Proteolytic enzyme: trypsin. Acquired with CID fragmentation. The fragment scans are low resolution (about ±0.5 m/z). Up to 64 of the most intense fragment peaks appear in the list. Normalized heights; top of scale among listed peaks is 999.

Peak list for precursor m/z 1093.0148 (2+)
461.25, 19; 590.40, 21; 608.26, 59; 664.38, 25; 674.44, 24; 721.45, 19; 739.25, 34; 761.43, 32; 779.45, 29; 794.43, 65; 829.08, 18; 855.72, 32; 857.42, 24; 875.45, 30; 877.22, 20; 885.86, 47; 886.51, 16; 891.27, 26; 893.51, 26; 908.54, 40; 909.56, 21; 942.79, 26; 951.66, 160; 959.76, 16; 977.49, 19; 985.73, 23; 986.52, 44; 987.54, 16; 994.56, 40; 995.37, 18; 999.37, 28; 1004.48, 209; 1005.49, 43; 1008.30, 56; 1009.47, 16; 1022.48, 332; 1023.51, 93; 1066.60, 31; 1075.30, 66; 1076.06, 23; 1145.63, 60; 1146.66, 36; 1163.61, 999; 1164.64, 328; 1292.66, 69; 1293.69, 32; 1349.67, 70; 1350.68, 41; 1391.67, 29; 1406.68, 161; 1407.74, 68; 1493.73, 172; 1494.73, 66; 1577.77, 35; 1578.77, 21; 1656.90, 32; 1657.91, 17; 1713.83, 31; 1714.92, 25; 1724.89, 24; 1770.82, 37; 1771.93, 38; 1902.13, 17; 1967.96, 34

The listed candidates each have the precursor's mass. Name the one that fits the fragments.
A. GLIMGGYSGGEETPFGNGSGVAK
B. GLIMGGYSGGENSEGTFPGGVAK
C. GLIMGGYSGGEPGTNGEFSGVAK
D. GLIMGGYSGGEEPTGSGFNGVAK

C; GLIMGGYSGGEPGTNGEFSGVAK. Matched fragment ions of the b and y series: 20 for A, 19 for B, 27 for C and 18 for D.

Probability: 0.99
What each peak is: 461.25 y5+, 608.26 y6+, 794.43 y8+, 908.54 y9+, 1066.60 y11+, 1163.61 y12+, 1292.66 y13+, 1349.67 y14+, 1406.68 y15+, 1493.73 y16+, 1656.90 y17+, 1713.83 y18+, 857.42 y18++, 1770.82 y19+, 885.86 y19++, 951.66 y20++, 779.45 b8+, 893.51 b10+, 1022.48 b11+, 1391.67 b15+, 1577.77 b17+, 1724.89 b18+, 1967.96 b21+, 590.40 y6-H2O+, 1145.63 y12-H2O+, 674.44 b7-H2O+, 761.43 b8-H2O+, 875.45 b10-H2O+, 1004.48 b11-H2O+, 664.38 a7+, 994.56 a11+, 909.56 y9+ 13C, 1023.51 b11+ 13C, 1164.64 y12+ 13C, 1293.69 y13+ 13C, 1350.68 y14+ 13C, 1407.74 y15+ 13C, 1494.73 y16+ 13C, 1578.77 b17+ 13C, 1657.91 y17+ 13C, 1714.92 y18+ 13C, 1771.93 y19+ 13C